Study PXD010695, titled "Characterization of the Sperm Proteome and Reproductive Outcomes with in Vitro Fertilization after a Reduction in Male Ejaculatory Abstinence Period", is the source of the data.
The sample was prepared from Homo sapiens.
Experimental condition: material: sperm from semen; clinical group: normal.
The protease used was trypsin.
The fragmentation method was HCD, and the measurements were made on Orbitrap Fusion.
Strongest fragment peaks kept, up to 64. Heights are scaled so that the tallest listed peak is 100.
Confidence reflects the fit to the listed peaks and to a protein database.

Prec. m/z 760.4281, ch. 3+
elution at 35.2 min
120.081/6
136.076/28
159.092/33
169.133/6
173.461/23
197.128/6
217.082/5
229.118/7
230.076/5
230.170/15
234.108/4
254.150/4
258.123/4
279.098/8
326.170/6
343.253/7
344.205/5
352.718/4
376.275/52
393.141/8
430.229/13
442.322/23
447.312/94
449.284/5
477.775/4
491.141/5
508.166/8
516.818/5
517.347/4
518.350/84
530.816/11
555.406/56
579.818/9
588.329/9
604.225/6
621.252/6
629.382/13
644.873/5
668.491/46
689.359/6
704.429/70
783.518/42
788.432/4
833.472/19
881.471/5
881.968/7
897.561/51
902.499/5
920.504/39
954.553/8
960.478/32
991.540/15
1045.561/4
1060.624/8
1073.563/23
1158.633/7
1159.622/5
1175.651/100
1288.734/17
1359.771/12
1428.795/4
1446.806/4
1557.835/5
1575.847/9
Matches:
1. [TMT6plex]-LVILDNYDLASEWAAK[TMT6plex] [confident]
Chemical formula: C100[13C]8H169N21[15N]2O30; Backbone bonds with an ion: 15 of 15; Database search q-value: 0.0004; Protein's organism: Homo sapiens; Neutral mass: 2278.262 Da
Peak labels:
120.081/6 = ?
136.076/28 = immonium Y
159.092/33 = immonium W
169.133/6 = ?
173.461/23 = ?
197.128/6 = ?
217.082/5 = internal-SE
229.118/7 = internal-LD
230.076/5 = internal-DN
230.170/15 = tag ion
234.108/4 = ?
254.150/4 = ?
258.123/4 = internal-WA
279.098/8 = internal-YD
326.170/6 = ?
343.253/7 = b1
344.205/5 = y4-NH3 2+
352.718/4 = y4 2+
376.275/52 = y1
393.141/8 = internal-DNY
430.229/13 = ?
442.322/23 = b2
447.312/94 = y2
449.284/5 = ?
477.775/4 = ?
491.141/5 = ?
508.166/8 = internal-DNYD
516.818/5 = ?
517.347/4 = ?
518.350/84 = y3
530.816/11 = ?
555.406/56 = b3
579.818/9 = ?
588.329/9 = ?
604.225/6 = ?
621.252/6 = ?
629.382/13 = ?
644.873/5 = ?
668.491/46 = b4
689.359/6 = ?
704.429/70 = y4
783.518/42 = b5
788.432/4 = ?
833.472/19 = y5
881.471/5 = ?
881.968/7 = ?
897.561/51 = b6
902.499/5 = y6-H2O
920.504/39 = y6
954.553/8 = ?
960.478/32 = ?
991.540/15 = y7
1045.561/4 = ?
1060.624/8 = b7
1073.563/23 = ?
1158.633/7 = b8-NH3
1159.622/5 = ?
1175.651/100 = b8
1288.734/17 = b9
1359.771/12 = b10
1428.795/4 = b11-H2O
1446.806/4 = b11
1557.835/5 = b12-H2O
1575.847/9 = b12